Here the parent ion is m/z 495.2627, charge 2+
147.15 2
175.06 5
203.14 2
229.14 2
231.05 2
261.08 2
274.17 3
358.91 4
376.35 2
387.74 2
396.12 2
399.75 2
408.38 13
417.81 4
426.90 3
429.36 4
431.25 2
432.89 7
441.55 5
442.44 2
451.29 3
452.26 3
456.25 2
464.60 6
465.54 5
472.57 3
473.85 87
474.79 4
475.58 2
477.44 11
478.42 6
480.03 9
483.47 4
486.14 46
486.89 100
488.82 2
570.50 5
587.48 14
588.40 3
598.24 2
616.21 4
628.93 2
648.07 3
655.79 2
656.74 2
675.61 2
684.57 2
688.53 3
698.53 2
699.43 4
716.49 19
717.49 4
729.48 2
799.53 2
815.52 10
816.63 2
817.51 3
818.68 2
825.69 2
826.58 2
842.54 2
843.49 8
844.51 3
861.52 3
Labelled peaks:
* 261.08 = y2
* 587.48 = y5
* 716.49 = y6
* 358.91 = y6++
* 815.52 = y7
* 408.38 = y7++
* 175.06 = b1
* 274.17 = b2
* 729.48 = b6
* 843.49 = b7
* 698.53 = y6-H2O
* 699.43 = y6-NH3
* 598.24 = b5-H2O
* 486.14 = p-H2O++
* 717.49 = y6 iso1
* 816.63 = y7 iso1
* 844.51 = b7 iso1
Peptide matches:
  (+43.01)-MVEGRLNK (confidence 90%)
Modified residues: carbamylation on the N-terminus
Elemental formula: C40H72N14O13S
Theoretical neutral mass: 988.5124 Da
Share of listed intensity explained: 31%
Species: Bacillus subtilis
Observed mass: 988.511 Da

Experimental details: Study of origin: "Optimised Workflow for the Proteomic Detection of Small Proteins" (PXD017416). The sample material stems from Bacillus subtilis subsp. subtilis str. 168. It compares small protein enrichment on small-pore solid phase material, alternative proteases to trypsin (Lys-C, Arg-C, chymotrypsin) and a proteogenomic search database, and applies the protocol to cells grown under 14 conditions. Conditions of this sample: strain: 168 trp+; material: cells; extract: Lys-C digest; method: LTQ Orbitrap Elite, CID. Proteins were digested with trypsin. Fragmented by CID. Expect fragment mass errors of up to 0.5 m/z.